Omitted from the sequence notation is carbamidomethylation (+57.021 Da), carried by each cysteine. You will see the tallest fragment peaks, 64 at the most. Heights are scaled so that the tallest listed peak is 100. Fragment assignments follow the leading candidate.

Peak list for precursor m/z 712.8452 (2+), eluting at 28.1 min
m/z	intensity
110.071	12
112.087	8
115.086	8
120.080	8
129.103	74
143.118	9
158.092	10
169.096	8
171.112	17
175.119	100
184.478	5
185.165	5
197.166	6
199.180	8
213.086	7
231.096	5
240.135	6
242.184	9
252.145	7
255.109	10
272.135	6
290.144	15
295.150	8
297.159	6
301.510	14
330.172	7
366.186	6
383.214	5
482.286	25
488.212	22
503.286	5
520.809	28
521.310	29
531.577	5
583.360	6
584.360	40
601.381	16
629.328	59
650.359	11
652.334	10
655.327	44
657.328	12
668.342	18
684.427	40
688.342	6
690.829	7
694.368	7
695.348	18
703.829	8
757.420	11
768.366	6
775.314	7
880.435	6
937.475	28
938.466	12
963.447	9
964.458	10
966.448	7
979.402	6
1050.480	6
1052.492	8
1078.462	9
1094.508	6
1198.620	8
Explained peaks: 112.087: Imm-R-NH3; 120.080: Imm-F; 158.092: y1-NH3; 175.119: y1; 255.109: b2-NH3; 272.135: b2; 330.172: y3-NH3; 488.212: b4; 503.286: y5; 650.359: y6; 655.327: y12++; 703.829: parent-H2O++; 775.314: b7; 880.435: y8; 937.475: y9; 979.402: b9; 1050.480: a10; 1052.492: y10; 1078.462: b10
First choice: DRTDGTEFGVTAR
Probability: 0.99
Close rivals: none found
Mods: none
Elemental formula: C58H93N19O23
Precursor error: +4.7 ppm
Intensity explained: 33%
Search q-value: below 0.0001
Species: Streptomyces peucetius
Precursor neutral mass: 1423.676 Da
Stretches of unproven order: T6-E7, T11-A12

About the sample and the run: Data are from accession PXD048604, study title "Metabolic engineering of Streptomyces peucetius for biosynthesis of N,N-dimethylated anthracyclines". The specimen is from Streptomyces peucetius subsp. caesius. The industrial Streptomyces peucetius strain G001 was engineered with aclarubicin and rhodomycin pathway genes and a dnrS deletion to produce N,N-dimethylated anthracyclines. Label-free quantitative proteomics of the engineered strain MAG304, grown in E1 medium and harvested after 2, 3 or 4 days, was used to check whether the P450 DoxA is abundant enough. The proteins had been digested by trypsin. The instrument in this experiment was Q Exactive HF; ions were fragmented by HCD.